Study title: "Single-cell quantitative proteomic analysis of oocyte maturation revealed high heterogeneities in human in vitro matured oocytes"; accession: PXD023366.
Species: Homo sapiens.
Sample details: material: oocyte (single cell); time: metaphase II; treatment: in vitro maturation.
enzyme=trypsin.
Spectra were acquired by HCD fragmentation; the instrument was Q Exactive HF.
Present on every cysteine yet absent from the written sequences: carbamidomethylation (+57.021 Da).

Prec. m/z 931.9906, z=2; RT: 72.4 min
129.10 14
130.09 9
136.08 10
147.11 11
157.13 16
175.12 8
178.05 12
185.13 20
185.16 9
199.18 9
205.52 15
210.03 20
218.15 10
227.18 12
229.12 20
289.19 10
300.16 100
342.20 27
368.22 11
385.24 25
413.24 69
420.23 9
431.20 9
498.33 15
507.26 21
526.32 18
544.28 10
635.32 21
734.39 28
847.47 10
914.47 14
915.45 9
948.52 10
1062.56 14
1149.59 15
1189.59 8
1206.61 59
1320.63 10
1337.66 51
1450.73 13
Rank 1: ALDLLMGSNTIVQSMAAK
Chance of being right: 0.99
Theoretical neutral mass: 1861.9642 Da
Mass error: +1.3 ppm
Bond coverage: 16 of 17
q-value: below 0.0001
Protein match: 2-amino-3-ketobutyrate coenzyme A ligase, mitochondrial (GCAT, O75600)
Species: Homo sapiens
Precursor neutral mass: 1861.967 Da
Peaks accounted for:
m/z 129.10: y1-H2O+
m/z 130.09: y1-NH3+
m/z 147.11: y1+
m/z 157.13: a2+
m/z 185.13: b2+
m/z 199.18: int. LL-CO
m/z 218.15: y2+
m/z 227.18: int. LL
m/z 229.12: int. LD
m/z 289.19: y3+
m/z 300.16: b3+
m/z 342.20: int. LDL
m/z 385.24: a4+
m/z 413.24: b4+
m/z 420.23: y4+
m/z 498.33: a5+
m/z 507.26: y5+
m/z 526.32: b5+
m/z 635.32: y6+
m/z 734.39: y7+
m/z 847.47: y8+
m/z 948.52: y9+
m/z 1062.56: y10+
m/z 1149.59: y11+
m/z 1189.59: y12-NH3+
m/z 1206.61: y12+
m/z 1320.63: y13-NH3+
m/z 1337.66: y13+
m/z 1450.73: y14+